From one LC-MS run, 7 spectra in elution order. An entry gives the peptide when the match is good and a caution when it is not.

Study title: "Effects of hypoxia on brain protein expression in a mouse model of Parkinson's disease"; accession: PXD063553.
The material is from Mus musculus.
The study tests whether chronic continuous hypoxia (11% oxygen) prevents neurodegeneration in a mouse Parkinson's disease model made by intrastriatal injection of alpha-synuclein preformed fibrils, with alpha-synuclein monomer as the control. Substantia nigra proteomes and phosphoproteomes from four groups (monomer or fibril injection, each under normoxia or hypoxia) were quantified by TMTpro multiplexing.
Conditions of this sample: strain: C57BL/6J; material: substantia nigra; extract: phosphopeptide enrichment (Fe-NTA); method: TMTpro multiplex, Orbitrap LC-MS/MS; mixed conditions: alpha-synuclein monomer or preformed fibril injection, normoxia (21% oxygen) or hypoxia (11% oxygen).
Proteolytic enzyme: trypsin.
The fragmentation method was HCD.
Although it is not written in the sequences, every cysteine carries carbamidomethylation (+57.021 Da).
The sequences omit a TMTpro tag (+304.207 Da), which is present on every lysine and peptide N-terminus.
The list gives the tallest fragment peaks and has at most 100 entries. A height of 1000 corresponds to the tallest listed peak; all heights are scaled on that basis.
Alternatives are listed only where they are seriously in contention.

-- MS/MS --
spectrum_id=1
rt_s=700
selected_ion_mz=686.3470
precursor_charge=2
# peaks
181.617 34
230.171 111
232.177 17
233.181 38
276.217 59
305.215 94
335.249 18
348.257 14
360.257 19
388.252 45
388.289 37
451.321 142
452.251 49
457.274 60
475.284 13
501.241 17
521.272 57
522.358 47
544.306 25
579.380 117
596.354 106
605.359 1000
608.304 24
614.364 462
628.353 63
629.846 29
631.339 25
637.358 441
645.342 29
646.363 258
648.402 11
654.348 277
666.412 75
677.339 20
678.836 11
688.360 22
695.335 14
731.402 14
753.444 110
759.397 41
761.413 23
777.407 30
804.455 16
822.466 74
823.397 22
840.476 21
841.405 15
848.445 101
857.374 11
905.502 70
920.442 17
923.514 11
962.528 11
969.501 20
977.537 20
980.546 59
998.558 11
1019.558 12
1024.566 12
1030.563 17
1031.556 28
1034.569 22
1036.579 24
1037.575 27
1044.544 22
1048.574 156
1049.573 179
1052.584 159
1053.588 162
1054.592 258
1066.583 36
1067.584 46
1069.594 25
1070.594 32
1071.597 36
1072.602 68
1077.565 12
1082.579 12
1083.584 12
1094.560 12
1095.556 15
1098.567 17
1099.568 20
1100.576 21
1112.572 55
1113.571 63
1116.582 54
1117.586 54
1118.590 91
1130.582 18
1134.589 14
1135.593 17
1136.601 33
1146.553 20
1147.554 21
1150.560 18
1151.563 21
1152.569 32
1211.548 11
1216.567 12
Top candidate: M(+15.99)S(+79.97)SSGAK
Confidence in the match: secure, 98%
Theoretical neutral mass: 1370.6762 Da | Intensity explained: 24% | Protein: 2',3'-cyclic-nucleotide 3'-phosphodiesterase (Cnp, P16330) | Residues: 21-27 | Precursor neutral mass: 1370.679 Da | Stretches of unproven order: none
Assigned peaks:
305.22 intact tag
451.32 y1
452.25 b1
521.27 b2-H3PO4
522.36 y2
579.38 y3
608.30 b3-H3PO4
637.36 precursor-H3PO4 2+
648.40 y4-H2O
654.35 precursor-CH4SO 2+
666.41 y4
677.34 precursor-H2O 2+
695.34 b4-H3PO4
753.44 y5
822.47 y6-H3PO4
823.40 b6-H3PO4
857.37 b6-CH4SO
920.44 y6

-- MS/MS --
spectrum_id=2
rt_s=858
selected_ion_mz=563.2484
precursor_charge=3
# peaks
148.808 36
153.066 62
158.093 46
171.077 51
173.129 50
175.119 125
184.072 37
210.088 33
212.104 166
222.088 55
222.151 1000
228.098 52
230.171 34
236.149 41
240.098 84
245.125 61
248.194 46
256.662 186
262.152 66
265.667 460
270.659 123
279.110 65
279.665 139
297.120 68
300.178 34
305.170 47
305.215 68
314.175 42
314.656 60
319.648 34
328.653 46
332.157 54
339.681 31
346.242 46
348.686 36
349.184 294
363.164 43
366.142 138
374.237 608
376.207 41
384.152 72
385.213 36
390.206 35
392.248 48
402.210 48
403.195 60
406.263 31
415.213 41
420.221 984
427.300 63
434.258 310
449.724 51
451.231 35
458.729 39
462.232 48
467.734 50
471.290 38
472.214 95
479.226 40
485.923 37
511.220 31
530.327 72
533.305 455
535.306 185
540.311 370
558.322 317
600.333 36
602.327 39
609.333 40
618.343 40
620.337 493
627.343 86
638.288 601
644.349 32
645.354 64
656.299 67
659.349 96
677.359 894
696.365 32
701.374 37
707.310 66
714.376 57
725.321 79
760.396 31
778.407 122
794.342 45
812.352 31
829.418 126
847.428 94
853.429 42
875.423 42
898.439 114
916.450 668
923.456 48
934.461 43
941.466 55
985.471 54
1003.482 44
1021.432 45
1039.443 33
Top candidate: S(+79.97)PSSS(+79.97)TGSIASSR
Confidence in the match: probable, 90%
Alternatives: S(+79.97)PSS(+79.97)STGSIASSR - outside chance, 10%
The fragments leave the site open.
Theoretical neutral mass: 1686.7188 Da | Intensity explained: 43% | Protein: Disintegrin and metalloproteinase domain-containing protein 22 (Adam22, Q9R1V6) | Residues: 864-876 | Precursor neutral mass: 1686.723 Da | Stretches of unproven order: P2-S3, S4-S5
Assigned peaks (top candidate):
158.09 y1-NH3
175.12 y1
245.13 y2-NH3
262.15 y2
305.22 intact tag
332.16 y3-NH3
349.18 y3
402.21 y4-H2O
403.20 y4-NH3
420.22 y4
467.73 y10-H3PO4 2+
471.29 b2-H3PO4
472.21 b1
533.31 y5
558.32 b3-H3PO4
602.33 y6-H2O
620.34 y6
638.29 b3-H2O
645.35 b4-H3PO4
656.30 b3
659.35 y7-H2O
677.36 y7
725.32 b4-H2O
760.40 y8-H2O
778.41 y8
812.35 b5-H3PO4
847.43 y9-H3PO4
934.46 y10-H3PO4

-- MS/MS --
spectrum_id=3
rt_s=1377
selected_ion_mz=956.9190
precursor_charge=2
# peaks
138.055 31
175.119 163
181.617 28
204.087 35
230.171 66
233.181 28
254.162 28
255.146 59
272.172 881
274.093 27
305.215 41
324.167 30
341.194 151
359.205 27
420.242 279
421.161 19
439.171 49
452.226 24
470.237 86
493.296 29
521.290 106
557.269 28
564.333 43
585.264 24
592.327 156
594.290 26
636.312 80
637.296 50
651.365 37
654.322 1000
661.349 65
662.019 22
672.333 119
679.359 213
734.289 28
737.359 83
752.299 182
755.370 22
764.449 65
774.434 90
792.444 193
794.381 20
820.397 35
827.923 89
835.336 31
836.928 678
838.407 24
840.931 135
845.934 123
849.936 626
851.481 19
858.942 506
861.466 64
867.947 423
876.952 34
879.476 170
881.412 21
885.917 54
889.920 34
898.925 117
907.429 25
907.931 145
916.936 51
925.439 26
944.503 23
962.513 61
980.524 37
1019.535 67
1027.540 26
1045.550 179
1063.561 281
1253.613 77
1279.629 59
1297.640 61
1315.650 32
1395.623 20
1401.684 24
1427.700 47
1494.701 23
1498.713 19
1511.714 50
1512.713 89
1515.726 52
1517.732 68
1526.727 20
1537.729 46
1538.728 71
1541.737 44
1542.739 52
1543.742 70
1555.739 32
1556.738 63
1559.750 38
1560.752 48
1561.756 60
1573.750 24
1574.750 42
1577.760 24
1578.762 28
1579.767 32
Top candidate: DTASLSTT(+79.97)PSES(+79.97)PR
Confidence in the match: probable, 95%
Theoretical neutral mass: 1911.8189 Da | Intensity explained: 47% | Protein: Gephyrin (Gphn, Q8BUV3) | Residues: 259-272 | Precursor neutral mass: 1911.823 Da | Stretches of unproven order: P9-E11
Assigned peaks:
175.12 y1
254.16 y2-H2O
255.15 y2-NH3
272.17 y2
305.22 intact tag
341.19 y3-H3PO4
420.24 b1
421.16 y3-H2O
439.17 y3
470.24 y4-H3PO4
493.30 a2
521.29 b2
557.27 y5-H3PO4
564.33 a3
592.33 b3
651.37 a4
654.32 y6-H3PO4
661.35 b4-H2O
679.36 b4
734.29 y6-H2O
752.30 y6
764.45 a5
774.43 b5-H2O
792.44 b5
835.34 y7-H3PO4
851.48 a6
861.47 b6-H2O
879.48 b6
907.93 precursor-H3PO4 2+
962.51 b7-H2O
980.52 b7
1063.56 b8-H3PO4
1395.62 y13-H3PO4

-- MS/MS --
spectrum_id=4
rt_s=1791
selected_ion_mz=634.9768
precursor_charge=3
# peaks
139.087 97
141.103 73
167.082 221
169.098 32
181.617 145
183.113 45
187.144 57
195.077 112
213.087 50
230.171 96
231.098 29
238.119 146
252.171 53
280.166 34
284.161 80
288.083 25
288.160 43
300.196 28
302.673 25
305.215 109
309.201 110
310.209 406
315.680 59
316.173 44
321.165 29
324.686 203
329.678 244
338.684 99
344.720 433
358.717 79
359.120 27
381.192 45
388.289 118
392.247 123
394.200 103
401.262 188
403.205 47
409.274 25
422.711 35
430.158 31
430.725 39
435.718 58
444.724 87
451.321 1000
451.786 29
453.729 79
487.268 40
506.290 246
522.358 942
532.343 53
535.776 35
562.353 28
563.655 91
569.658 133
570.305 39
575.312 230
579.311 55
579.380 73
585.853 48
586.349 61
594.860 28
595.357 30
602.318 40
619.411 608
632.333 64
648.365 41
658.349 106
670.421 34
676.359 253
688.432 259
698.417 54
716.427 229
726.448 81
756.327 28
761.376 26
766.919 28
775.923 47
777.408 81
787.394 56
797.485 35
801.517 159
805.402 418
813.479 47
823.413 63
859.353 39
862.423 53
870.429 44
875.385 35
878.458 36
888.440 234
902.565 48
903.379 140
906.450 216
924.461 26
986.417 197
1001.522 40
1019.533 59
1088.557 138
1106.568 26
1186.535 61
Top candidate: SNS(+79.97)TETLS(+79.97)PAK
Confidence in the match: probable, 95%
Theoretical neutral mass: 1901.9034 Da | Intensity explained: 55% | Protein: Disintegrin and metalloproteinase domain-containing protein 22 (Adam22, Q9R1V6) | Residues: 853-863 | Precursor neutral mass: 1901.909 Da | Stretches of unproven order: S3-E5, T6-S8
Assigned peaks:
141.10 internal PA-CO
169.10 internal PA
213.09 internal TE-H2O
231.10 internal TE
305.22 intact tag
310.21 y3 2+
344.72 y4-H3PO4 2+
392.25 b1
401.26 y5-H3PO4 2+
451.32 y1
451.79 y6-H3PO4 2+
506.29 b2
522.36 y2
575.31 b3-H3PO4
602.32 precursor-H3PO4 3+
619.41 y3
676.36 b4-H3PO4
688.43 y4-H3PO4
801.52 y5-H3PO4
805.40 b5-H3PO4
875.39 a5
902.57 y6-H3PO4
903.38 b5
906.45 b6-H3PO4
986.42 b6-H2O
1019.53 b7-H3PO4
1186.54 b8-H3PO4

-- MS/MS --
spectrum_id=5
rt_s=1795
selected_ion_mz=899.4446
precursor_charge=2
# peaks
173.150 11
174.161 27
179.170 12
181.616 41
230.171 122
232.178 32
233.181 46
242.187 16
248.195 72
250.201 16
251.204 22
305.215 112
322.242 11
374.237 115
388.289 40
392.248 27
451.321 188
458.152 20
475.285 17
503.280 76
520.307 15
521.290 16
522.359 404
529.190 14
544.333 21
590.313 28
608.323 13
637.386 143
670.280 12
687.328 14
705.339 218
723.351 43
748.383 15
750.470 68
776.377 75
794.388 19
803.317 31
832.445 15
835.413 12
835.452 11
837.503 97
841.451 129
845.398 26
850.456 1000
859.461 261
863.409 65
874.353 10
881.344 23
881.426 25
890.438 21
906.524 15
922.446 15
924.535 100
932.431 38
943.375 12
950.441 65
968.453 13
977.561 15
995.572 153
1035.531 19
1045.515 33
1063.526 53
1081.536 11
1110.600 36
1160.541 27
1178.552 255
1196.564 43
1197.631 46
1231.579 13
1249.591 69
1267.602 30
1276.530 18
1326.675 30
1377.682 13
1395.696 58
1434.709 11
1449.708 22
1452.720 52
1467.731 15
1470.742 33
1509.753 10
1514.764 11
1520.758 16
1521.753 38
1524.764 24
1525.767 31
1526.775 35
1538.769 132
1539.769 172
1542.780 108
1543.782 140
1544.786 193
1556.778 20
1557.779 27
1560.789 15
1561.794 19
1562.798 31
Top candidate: S(+79.97)ESDASSLDAK
Confidence in the match: probable, 90%
Alternatives: SES(+79.97)DASSLDAK - outside chance, 10%
The fragments leave the site open.
Theoretical neutral mass: 1796.8690 Da | Intensity explained: 55% | Protein: Ankyrin-2 (Ank2, Q8C8R3) | Residues: 3343-3353 | Precursor neutral mass: 1796.875 Da | Stretches of unproven order: none
Assigned peaks (top candidate):
305.22 intact tag
451.32 y1
503.28 b2-H3PO4
522.36 y2
590.31 b3-H3PO4
637.39 y3
670.28 b3-H2O
705.34 b4-H3PO4
750.47 y4
776.38 b5-H3PO4
803.32 b4
837.50 y5
850.46 precursor-H3PO4 2+
863.41 b6-H3PO4
874.35 b5
890.44 precursor-H2O 2+
906.52 y6-H2O
924.54 y6
943.38 b6-H2O
950.44 b7-H3PO4
977.56 y7-H2O
995.57 y7
1063.53 b8-H3PO4
1110.60 y8
1178.55 b9-H3PO4
1197.63 y9
1249.59 b10-H3PO4
1276.53 b9
1326.68 y10

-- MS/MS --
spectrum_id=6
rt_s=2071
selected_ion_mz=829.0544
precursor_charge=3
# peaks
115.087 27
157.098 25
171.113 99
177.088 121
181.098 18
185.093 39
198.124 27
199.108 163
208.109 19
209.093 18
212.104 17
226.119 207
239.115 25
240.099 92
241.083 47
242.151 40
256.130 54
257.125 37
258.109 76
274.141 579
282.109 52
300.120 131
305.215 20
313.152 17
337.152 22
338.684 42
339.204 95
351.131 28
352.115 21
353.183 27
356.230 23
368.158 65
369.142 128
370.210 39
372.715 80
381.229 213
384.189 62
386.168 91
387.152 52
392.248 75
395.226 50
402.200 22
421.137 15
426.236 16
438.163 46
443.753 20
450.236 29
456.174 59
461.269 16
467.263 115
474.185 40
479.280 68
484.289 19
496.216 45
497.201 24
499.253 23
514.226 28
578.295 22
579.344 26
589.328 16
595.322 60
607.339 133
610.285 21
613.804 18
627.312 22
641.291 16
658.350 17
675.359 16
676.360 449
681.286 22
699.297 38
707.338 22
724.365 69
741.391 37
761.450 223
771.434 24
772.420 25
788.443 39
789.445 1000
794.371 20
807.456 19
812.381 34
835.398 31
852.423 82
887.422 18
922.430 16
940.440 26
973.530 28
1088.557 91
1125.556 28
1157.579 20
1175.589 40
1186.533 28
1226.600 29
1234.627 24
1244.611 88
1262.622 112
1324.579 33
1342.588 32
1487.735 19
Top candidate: SSQS(+79.97)LPSDSSPQLQQEQPTG
Confidence in the match: secure, 99%
Theoretical neutral mass: 2484.1342 Da | Intensity explained: 70% | Protein: Synaptojanin-1 (Synj1, Q8CHC4) | Residues: 1290-1309 | Precursor neutral mass: 2484.141 Da | Stretches of unproven order: S4-L5, P6-D8, P11-E16, T19-G20
Assigned peaks:
157.10 internal PS-CO
171.11 internal PT-CO
177.09 y2
181.10 internal PT-H2O
185.09 internal PS
198.12 internal PQ-CO
199.11 internal PT
226.12 internal PQ
240.10 internal QE-H2O
242.15 internal QL
256.13 y3-H2O
257.13 internal QQ
258.11 internal QE
274.14 y3
282.11 internal PSD-H2O
300.12 internal PSD
305.22 intact tag
313.15 internal SPQ
339.20 internal PQL
368.16 internal QQE-H2O
370.21 internal QLQ
384.19 y4-H2O
386.17 internal QQE
387.15 internal PSDS
392.25 b1
402.20 y4
426.24 internal SPQL
461.27 b2-H2O
467.26 internal PQLQ
474.19 internal PSDSS
479.28 b2
499.25 internal LQQE
514.23 internal QQEQ
579.34 a3
589.33 b3-H2O
595.32 internal PQLQQ
607.34 b3
641.29 y6-H2O
676.36 b4-H3PO4
724.37 internal PQLQQE
789.45 b5-H3PO4
887.42 b5
973.53 b7-H3PO4
1088.56 b8-H3PO4
1125.56 y10
1175.59 b9-H3PO4
1186.53 b8
1262.62 b10-H3PO4
1342.59 b10-H2O
1487.74 b12-H3PO4

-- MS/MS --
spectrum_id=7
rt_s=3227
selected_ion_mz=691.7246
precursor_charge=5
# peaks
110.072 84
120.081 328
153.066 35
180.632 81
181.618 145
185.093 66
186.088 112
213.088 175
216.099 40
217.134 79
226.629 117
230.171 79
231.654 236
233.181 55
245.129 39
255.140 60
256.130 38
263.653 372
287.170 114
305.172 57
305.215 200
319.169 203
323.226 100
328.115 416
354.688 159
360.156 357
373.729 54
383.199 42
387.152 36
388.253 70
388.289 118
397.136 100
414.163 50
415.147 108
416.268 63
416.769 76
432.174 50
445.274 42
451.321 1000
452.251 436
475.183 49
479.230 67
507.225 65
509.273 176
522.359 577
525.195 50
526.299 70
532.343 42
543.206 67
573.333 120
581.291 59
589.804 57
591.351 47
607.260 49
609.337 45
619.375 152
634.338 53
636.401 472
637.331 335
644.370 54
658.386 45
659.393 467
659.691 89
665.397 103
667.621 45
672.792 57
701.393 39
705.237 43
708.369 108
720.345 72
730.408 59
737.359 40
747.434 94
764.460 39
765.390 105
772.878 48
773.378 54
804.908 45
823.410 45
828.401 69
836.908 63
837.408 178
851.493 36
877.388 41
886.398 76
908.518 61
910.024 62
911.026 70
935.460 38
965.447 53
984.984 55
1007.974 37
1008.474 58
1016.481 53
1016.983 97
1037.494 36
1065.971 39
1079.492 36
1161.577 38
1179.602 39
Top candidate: M(+15.99)GQAGS(+79.97)TISNSHAQPFDFPDDSQNAK
Confidence in the match: uncertain, 60%
Alternatives: M(+15.99)GQAGSTIS(+79.97)NSHAQPFDFPDDSQNAK - outside chance, 15%; M(+15.99)GQAGST(+79.97)ISNSHAQPFDFPDDSQNAK - outside chance, 10%; M(+15.99)GQAGSTISNS(+79.97)HAQPFDFPDDSQNAK - outside chance, 10%
The fragments leave the site open.
Protein: Gap junction alpha-1 protein (Gja1, P23242) | Residues: 320-345 | Precursor neutral mass: 3453.587 Da
Assigned peaks (top candidate):
110.07 H immonium
120.08 F immonium
305.22 intact tag
328.12 internal PDD
360.16 internal PFD
415.15 internal PDDS
445.27 b2-CH4SO
451.32 y1
452.25 b1
475.18 internal DFPD
507.23 internal PFDF
509.27 b2
522.36 y2
543.21 internal PDDSQ
573.33 b3-CH4SO
581.29 y8-NH3 2+
589.80 y8 2+
609.34 a3
619.38 y3-NH3
636.40 y3
637.33 b3
644.37 b4-CH4SO
701.39 b5-CH4SO
708.37 b4
737.36 b12-H3PO4 2+
747.43 y4-NH3
764.46 y4
765.39 b5
772.88 b13-H3PO4 2+
773.38 b13-H3PO4 2+ M+1
836.91 b14-H3PO4 2+
851.49 y5
877.39 b14-NH3 2+
935.46 b7-H3PO4
1016.48 b17-H3PO4 2+
1016.98 b17-H3PO4 2+ M+1
1161.58 y8-NH3